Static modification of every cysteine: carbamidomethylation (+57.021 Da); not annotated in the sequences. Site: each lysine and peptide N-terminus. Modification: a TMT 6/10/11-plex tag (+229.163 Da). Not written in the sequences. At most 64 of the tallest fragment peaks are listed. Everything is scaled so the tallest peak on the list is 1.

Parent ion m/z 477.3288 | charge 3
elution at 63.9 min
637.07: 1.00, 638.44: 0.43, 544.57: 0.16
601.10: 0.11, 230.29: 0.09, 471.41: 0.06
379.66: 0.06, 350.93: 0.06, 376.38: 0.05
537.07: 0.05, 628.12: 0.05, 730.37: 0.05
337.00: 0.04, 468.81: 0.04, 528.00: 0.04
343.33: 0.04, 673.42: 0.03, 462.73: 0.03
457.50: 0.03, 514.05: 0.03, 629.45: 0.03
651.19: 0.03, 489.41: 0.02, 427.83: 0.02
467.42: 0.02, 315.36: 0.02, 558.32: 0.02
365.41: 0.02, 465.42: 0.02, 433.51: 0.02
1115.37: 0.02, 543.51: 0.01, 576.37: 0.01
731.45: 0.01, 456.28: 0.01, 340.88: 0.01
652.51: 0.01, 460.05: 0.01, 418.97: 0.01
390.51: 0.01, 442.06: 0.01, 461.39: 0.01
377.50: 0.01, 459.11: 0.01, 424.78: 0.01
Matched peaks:
a1: 315.36
b1: 343.33
b2++: 350.93
y1: 376.38
y1 M+1: 377.50
b4++: 427.83
y2: 489.41
b6++: 528.00
y6++: 544.57
y4: 673.42
y5: 730.37
y5 M+1: 731.45
Plausible peptides:
#1 LKGPSLK (99%)
Molecular formula: C58[13C]12H123N12[15N]3O15
Calculated mass: 1428.9637 Da
Mass error: +0.6 ppm
Explained intensity: 18%
Backbone bonds with an ion: 6 of 6
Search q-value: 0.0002
Precursor neutral mass: 1428.965 Da

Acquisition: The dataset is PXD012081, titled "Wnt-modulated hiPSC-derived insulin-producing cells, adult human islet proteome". The sample is from Homo sapiens. Experimental condition: run type: fraction series; material: hiPSC-derived pancreatic endocrine cells and adult pancreatic islets (mixed in TMT pool); extract: basic pH reversed-phase peptide fraction. The proteins had been digested by trypsin. MS instrument: Orbitrap Fusion | fragmentation: CID. Fragment m/z values are accurate only to about 0.5.